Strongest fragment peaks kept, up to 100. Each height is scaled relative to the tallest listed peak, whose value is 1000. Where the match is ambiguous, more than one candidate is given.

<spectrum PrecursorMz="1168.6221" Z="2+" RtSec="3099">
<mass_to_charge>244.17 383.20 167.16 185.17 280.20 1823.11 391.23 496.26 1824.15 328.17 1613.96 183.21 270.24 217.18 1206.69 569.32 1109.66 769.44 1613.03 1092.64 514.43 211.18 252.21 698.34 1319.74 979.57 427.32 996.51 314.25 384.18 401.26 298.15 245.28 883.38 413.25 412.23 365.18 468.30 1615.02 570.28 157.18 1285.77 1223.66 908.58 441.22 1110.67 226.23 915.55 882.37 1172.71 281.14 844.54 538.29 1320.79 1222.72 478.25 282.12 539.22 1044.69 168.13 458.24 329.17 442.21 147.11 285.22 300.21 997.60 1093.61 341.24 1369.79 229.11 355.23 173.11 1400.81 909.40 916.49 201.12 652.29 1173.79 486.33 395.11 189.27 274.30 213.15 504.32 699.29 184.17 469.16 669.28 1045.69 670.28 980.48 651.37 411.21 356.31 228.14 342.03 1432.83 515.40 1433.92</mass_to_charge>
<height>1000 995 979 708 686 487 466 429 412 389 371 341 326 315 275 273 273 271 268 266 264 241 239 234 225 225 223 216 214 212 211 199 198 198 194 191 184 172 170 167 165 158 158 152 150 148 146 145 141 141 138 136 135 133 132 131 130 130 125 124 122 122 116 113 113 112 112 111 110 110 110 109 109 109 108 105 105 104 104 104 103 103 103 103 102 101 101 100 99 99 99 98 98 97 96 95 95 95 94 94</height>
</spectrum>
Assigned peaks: 147.11 (y(1) +K) | 244.17 (y(2) +P) | 391.23 (y(3) +F) | 504.32 (y(4) +I) | 844.54 (y(7) +LNI) | 915.55 (y(8) +A) | 1044.69 (y(9) +E) | 1172.71 (y(10) +Q) | 1285.77 (y(11) +L) | 1400.81 (y(12) +D) | 1613.03 (y(14) +PD) | 1823.11 (y(16) +PL) | 217.18 (b(2) +TD) | 314.25 (b(3) +P) | 401.26 (b(4) +S) | 514.43 (b(5) +I) | 226.23 (y(2)-H2O) | 383.20 (b(4)-H2O) | 496.26 (b(5)-H2O) | 189.27 (a(2)) | 908.58 (a(9)) | 486.33 (a(5) or y(4)-H2O) | 384.18 (b(4)-H2O+i) | 515.40 (b(5)+i) | 916.49 (y(8)+i) | 1045.69 (y(9)+i) | 1173.79 (y(10)+i) | 1824.15 (y(16)+i)
Proposed peptides:
* TDPSIPLPDDLQEALNIIFPK - 0.99
Modified residues: none; Elemental formula: C107H170N24O34; Precursor mass error: -0.6 ppm; Share of listed intensity explained: 35%; Cleavages seen: 15 of 20; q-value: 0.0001; Protein match: Zinc finger matrin-type protein CG9776 isoform X1 (100578159, A0A7M7H432); Position in protein: 1155-1175; Taxon: Apis mellifera; Observed mass: 2335.230 Da

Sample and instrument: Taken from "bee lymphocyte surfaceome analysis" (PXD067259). In terms of species, the sample is from Apis mellifera. The sample: material: hemocytes; extract: cell-surface tryptic shaving peptides. The protein sample was treated with trypsin for digestion. Spectra from Orbitrap Exploris 240, fragmentation method HCD. Fragment m/z values are accurate only to about 0.5.